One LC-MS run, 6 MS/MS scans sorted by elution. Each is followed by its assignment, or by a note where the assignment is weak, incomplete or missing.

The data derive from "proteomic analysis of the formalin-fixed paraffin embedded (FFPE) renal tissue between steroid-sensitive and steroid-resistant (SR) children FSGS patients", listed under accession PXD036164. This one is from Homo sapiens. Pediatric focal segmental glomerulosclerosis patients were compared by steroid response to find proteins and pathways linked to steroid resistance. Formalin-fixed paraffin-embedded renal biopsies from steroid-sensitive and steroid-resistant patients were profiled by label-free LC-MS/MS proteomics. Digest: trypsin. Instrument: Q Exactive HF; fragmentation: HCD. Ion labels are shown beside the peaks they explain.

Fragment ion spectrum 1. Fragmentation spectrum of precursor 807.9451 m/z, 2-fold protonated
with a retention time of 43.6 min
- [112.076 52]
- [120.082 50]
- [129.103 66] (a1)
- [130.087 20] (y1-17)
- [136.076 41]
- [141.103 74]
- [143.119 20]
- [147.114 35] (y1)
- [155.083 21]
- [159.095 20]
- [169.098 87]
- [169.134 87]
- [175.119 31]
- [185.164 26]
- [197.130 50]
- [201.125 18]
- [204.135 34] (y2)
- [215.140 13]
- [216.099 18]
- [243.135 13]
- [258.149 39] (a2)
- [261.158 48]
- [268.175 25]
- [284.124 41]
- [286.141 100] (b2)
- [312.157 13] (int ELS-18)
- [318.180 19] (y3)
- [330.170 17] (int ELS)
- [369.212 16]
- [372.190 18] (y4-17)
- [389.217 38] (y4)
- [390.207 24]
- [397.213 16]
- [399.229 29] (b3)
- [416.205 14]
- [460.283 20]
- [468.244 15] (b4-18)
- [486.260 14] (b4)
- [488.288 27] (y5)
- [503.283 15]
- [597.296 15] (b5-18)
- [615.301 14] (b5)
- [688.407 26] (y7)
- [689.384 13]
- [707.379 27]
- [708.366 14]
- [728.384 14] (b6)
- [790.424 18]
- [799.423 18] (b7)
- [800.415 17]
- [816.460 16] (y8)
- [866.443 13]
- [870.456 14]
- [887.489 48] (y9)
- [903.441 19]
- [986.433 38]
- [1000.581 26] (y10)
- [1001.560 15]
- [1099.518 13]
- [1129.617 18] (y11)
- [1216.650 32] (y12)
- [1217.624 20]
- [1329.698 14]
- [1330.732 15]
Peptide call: K[Formyl]ELSEIAQSIVANGK
Confidence: 85%
Modifications: formylation on K1 | Formula: C69H119N19O25 | Order not fixed by the main ion series: K1-E2, S9-I10

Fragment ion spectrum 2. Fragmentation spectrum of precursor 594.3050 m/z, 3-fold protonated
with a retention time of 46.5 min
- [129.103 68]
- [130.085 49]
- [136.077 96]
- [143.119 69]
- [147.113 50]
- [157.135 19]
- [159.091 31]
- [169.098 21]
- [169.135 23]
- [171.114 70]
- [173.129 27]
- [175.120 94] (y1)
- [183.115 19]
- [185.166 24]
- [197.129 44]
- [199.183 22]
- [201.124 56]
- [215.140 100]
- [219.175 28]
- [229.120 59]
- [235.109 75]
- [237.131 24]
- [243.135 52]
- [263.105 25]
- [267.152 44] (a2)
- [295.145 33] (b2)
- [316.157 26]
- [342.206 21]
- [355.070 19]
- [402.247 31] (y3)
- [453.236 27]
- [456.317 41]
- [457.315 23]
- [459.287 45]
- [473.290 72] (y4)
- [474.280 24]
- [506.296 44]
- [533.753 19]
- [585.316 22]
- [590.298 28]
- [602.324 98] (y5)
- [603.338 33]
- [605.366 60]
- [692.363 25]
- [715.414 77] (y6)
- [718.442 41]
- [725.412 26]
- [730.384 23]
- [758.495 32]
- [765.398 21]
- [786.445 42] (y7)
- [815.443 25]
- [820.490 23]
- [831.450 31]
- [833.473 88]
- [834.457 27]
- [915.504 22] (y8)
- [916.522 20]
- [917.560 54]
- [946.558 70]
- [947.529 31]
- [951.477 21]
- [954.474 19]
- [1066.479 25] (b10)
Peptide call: FFVADTANEALEAAK[Formyl]R
Confidence: 90%
Modifications: formylation on K15 | Formula: C79H121N21O26 | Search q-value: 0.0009 | Order not fixed by the main ion series: V3-N8, A14-K15

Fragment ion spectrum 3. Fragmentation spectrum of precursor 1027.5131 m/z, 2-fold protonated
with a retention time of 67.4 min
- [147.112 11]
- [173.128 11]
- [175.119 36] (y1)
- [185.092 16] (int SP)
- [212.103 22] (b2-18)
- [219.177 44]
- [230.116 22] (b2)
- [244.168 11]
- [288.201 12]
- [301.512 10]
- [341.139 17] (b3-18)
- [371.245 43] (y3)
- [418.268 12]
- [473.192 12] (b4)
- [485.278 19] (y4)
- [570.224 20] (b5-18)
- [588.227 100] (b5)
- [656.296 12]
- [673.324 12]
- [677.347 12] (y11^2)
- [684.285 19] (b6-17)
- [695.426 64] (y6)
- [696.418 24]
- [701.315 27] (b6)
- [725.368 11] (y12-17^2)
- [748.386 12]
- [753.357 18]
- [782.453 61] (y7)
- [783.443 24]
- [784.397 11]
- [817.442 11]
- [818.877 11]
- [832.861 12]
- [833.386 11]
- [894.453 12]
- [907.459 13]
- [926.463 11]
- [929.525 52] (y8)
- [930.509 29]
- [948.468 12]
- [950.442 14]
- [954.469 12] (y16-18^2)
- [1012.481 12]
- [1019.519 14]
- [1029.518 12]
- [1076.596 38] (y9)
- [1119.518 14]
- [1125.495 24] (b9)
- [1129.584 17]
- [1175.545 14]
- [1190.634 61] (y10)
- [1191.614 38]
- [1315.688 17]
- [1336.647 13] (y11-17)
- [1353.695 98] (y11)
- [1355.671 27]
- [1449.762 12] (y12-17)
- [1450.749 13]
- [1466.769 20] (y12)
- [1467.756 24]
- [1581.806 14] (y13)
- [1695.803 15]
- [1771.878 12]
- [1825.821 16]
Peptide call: [Carbamidomethyl]-ATENDIYNFFSPLNPVR
Confidence: 55%

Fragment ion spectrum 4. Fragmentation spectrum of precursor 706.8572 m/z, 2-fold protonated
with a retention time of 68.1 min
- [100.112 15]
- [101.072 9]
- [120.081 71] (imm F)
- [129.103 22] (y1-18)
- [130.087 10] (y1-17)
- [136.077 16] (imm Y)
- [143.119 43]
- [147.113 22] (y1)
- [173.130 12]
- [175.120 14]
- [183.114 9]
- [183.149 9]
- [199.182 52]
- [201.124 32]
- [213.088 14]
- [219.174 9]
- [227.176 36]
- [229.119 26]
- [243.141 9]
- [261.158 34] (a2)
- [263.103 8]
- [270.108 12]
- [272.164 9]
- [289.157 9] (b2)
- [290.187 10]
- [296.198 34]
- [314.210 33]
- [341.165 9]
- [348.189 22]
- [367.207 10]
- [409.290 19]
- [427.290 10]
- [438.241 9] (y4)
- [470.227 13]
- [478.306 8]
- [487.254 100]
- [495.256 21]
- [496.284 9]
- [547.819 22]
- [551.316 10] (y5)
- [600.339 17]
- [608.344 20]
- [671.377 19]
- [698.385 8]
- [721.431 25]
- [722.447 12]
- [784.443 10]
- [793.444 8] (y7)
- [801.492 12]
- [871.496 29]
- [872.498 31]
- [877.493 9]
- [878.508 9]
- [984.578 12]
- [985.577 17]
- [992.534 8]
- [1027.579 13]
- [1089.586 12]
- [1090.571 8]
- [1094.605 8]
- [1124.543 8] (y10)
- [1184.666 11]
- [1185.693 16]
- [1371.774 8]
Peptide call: [Formyl]-IFDSEEILAGYK
Confidence: 40%

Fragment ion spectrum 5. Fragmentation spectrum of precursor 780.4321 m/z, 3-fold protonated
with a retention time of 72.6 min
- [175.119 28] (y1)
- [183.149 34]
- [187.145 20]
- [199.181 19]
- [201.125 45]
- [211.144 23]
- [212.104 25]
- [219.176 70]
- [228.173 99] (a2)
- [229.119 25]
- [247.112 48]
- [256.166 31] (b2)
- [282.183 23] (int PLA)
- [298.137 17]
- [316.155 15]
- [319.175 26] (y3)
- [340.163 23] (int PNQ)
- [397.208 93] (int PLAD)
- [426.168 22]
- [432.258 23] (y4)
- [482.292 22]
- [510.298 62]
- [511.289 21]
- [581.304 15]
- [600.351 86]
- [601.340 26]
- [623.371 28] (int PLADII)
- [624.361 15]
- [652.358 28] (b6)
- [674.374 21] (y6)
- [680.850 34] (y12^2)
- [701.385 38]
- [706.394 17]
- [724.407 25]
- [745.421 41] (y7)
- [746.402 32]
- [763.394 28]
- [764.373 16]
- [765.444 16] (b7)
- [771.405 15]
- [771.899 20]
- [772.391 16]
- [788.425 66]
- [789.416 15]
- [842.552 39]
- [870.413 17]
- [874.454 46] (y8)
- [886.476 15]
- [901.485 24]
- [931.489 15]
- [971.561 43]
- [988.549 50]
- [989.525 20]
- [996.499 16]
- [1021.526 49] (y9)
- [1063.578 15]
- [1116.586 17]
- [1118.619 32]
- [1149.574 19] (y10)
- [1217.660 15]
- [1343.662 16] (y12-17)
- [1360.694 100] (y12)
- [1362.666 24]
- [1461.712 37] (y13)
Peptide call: [Carbamidomethyl]-VVPLADIITPNQFEAELLSGR
Confidence: 60%

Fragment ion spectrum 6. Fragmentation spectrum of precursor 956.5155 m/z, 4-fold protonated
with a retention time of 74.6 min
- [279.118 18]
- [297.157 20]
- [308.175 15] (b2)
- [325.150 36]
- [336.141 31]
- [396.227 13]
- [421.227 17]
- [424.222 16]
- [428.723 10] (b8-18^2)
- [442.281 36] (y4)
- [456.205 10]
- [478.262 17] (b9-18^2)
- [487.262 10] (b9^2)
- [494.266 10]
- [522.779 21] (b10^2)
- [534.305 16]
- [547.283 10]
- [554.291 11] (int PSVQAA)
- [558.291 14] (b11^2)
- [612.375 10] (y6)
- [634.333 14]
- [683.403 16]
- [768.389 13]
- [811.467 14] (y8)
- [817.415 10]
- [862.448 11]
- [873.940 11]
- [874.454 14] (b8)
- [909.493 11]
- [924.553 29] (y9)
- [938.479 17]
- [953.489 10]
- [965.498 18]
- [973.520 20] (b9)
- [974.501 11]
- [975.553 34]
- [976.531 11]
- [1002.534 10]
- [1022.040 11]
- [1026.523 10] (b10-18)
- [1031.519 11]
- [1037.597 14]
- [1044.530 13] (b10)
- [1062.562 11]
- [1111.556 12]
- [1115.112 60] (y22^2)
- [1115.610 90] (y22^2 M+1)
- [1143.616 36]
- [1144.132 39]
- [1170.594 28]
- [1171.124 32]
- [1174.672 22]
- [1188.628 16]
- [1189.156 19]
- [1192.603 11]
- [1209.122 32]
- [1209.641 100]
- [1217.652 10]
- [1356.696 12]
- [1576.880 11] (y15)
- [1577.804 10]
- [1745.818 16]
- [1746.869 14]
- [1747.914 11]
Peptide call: LH[Carbamidomethyl]PAPEATVAATC[Carbamidomethyl]AFPSVQAAVDSTVHILQAAVPVAR
Confidence: 25%
Close rivals: [Carbamidomethyl]-LHPAPEATVAATC[Carbamidomethyl]AFPSVQAAVDSTVHILQAAVPVAR, 15%
The doubt is over which residue is modified.